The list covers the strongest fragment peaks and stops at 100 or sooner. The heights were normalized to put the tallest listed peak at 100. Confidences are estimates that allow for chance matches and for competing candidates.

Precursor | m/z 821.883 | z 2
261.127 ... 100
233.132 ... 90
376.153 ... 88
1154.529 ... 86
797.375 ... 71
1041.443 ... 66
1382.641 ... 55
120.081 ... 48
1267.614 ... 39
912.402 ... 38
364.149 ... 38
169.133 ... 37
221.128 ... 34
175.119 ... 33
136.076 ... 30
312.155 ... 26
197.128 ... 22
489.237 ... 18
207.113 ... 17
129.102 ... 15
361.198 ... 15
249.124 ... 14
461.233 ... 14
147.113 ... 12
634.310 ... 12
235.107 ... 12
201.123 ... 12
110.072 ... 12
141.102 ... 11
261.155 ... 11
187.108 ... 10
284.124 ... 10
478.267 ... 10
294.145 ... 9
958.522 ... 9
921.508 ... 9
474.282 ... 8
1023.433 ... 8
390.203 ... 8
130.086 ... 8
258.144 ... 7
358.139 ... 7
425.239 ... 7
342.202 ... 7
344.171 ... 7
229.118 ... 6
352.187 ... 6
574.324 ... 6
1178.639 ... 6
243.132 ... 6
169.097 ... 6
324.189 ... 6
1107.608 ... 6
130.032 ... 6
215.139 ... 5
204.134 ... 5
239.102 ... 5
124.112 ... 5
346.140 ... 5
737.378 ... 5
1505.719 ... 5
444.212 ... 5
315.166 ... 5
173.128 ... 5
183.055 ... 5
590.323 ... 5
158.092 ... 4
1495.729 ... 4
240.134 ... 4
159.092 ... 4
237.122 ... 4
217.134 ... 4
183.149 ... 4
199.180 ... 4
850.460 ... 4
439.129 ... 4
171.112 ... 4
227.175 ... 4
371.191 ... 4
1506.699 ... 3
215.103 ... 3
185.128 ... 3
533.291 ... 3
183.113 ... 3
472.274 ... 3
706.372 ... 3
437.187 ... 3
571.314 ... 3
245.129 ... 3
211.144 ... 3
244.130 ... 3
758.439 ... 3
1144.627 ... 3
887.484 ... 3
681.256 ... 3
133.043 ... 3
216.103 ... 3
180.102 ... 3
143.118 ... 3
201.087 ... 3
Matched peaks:
261.127: b2+
233.132: a2+
376.153: b3+
1154.529: y8+
797.375: y5+
1041.443: y7+
1382.641: y10+
1267.614: y9+
912.402: y6+
175.119: y1+
136.076: imm(Y)
312.155: b3-CH4SO+
197.128: b2-CH4SO+
489.237: b4+
361.198: y2+
634.310: y4+
201.123: internal LD-CO
474.282: y3+
1023.433: y7-H2O+
358.139: b3-H2O+
425.239: b4-CH4SO+
342.202: internal LDI
344.171: y2-NH3+
229.118: internal LD
243.132: internal LE
215.139: internal LE-CO
158.092: y1-NH3+
1495.729: y11+
159.092: imm(W)
199.180: internal IL-CO
439.129: internal DYC[Carbamidomethyl]
227.175: internal IL
437.187: internal YC[Carbamidomethyl]L
133.043: imm(C(cam))
Peptide: M[Oxidation]LDILEDYC[Carbamidomethyl]LWR
Certainty: 99%
Monoisotopic mass: 1641.7531 Da
Share of listed intensity explained: 62%
Backbone bonds with an ion: 11 of 11
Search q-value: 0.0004
Measured neutral mass: 1641.751 Da
Order not fixed by the main ion series: none

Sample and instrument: Species in the dataset: Spodoptera frugiperda and Trichoplusia ni. Sample conditions: strain: Sf21; material: cells; extract: tryptic peptides, high pH reversed-phase prefractionated; method: MaxQuant Andromeda peak list, HCD FTMS. Cleaved with trypsin. Multiply charged fragments may be listed at their singly charged m/z, since the data were charge-deconvoluted.